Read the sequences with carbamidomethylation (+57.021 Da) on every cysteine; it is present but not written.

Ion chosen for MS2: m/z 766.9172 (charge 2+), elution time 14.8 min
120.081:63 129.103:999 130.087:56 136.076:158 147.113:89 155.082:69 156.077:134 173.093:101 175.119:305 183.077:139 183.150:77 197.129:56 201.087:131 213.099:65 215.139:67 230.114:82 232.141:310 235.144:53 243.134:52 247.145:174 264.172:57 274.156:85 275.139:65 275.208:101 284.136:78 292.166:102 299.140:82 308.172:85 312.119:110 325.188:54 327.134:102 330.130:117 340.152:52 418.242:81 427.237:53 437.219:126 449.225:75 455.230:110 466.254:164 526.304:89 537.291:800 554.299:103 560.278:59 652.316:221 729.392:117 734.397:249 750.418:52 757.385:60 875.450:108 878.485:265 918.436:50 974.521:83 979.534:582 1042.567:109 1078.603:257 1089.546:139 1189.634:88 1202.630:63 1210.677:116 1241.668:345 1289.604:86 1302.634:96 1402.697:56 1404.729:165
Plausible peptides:
- KYYVTIIDAPGHR 0.99
Modifications: none
Elemental formula: C71H109N19O19
Monoisotopic mass: 1531.8147 Da
Matched intensity: 49%
Bond coverage: 9 of 12
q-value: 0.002
Specificity: one end was not made by the enzyme
Fragment matches:
136.076  immonium Y
155.082  int(PG)
175.119  y1
197.129  int(TI-18)
215.139  int(TI)
264.172  a2
274.156  b2-18
275.139  b2-17
292.166  b2
299.140  int(YY-28)
327.134  int(YY)
427.237  a3
437.219  b3-18
449.225  y4-17
455.230  b3
466.254  y4
526.304  a4
537.291  y5
554.299  b4
652.316  y6
750.418  b6-18
878.485  y8
979.534  y9
1078.603  y10
1241.668  y11
1404.729  y12

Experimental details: The sample was prepared from Homo sapiens. Anti-Flag affinity gel immunoprecipitation from Panc-1 lysates, Flag-peptide elution, gel electrophoresis with silver stain, LC-MS/MS on Q Exactive Plus. Conditions of this sample: strain: Panc-1; material: pancreatic ductal adenocarcinoma cells; treatment: pull-down with bait Flag-PAI-1; extract: anti-Flag immunoprecipitate. Enzyme used for proteolysis: trypsin. Fragmentation was carried out by HCD, with Q Exactive Plus as the instrument.